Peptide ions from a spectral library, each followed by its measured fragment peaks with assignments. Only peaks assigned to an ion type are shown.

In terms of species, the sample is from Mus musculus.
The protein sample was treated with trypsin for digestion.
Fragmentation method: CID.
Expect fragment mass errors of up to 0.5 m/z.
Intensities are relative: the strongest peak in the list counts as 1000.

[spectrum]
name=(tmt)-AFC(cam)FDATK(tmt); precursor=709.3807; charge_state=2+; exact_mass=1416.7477
301.07 <120> <b1>
376.31 <156> <y1>
477.20 <110> <y2>
548.19 <1000> <y3>
608.03 <136> <b3>
663.46 <271> <y4>
700.31 <841> <precursor-H2O²⁺>
870.11 <991> <b5>
970.23 <201> <y6>
1117.49 <255> <y7>
Estimated probability: 99%

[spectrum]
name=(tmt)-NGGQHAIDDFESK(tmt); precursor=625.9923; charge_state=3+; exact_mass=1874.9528
362.20 <381> <b5²⁺>
376.30 <241> <y1>
397.79 <797> <b6²⁺>
440.22 <106> <b3-H2O>
454.25 <518> <b7²⁺>
463.25 <562> <y2>
511.80 <642> <b8²⁺ or y12³⁺>
569.28 <1000> <b9²⁺>
586.18 <190> <b4>
592.24 <396> <y3>
593.34 <145> <y3 iso1>
620.12 <894> <precursor-H2O³⁺>
642.79 <312> <b10²⁺>
698.43 <91> <b11-H2O²⁺>
707.41 <916> <b11²⁺>
723.45 <122> <b5>
739.33 <300> <y4>
750.84 <214> <b12²⁺>
854.35 <202> <y5>
969.33 <400> <y6>
1082.51 <156> <y7>
Estimated probability: 99%

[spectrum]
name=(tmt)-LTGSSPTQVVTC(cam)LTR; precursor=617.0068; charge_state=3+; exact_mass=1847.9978
276.10 <53> <y2>
473.20 <1000> <a3>
501.54 <82> <b8²⁺>
549.24 <86> <y4>
550.95 <427> <b9²⁺>
611.10 <392> <precursor-H2O³⁺>
650.26 <185> <y5>
721.81 <36> <b12-H2O²⁺>
731.06 <36> <b12²⁺>
838.13 <178> <b14²⁺>
Estimated probability: 99%